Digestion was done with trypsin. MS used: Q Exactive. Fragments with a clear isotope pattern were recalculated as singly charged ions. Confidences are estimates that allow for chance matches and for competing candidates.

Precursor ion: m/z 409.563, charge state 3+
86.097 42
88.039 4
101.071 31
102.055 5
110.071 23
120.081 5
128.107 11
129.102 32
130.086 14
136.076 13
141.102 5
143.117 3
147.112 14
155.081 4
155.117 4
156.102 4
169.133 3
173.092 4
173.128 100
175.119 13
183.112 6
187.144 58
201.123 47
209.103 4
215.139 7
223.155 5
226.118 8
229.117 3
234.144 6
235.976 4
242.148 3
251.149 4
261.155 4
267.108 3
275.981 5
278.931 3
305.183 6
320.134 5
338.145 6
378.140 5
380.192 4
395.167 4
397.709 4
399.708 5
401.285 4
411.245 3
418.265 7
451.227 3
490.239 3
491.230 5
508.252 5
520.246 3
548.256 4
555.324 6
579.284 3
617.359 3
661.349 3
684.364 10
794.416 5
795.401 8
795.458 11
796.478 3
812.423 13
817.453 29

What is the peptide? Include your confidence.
{"TVTLQEHLASK": "almost certain, 99%"}

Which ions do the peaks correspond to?
imm L/I (86.097); imm Q (101.071); imm E (102.055); imm H (110.071); y1-H2O (129.102); y1-NH3 (130.086); y1 (147.112); a2 (173.128); b2-H2O (183.112); TL-CO internal (187.144); b2 (201.123); TL internal (215.139); HL-CO internal (223.155); y2 (234.144); LQ internal (242.148); HL internal (251.149); EH internal (267.108); y3 (305.183); EHL internal (380.192); QEH internal (395.167); y7-H2O++ (397.709); y4 (418.265); EHLA internal (451.227); LQEH internal (508.252); y5 (555.324); y6 (684.364); y7-H2O (794.416); y7-NH3 (795.401); y7 (812.423)

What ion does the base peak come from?
That's a2 at m/z 173.128, in other words the first 2 residues (TV), charge 1+, minus CO.

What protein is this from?
Ankycorbin (Rai14, Q5U312), residues 749 to 759.

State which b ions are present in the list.
b2.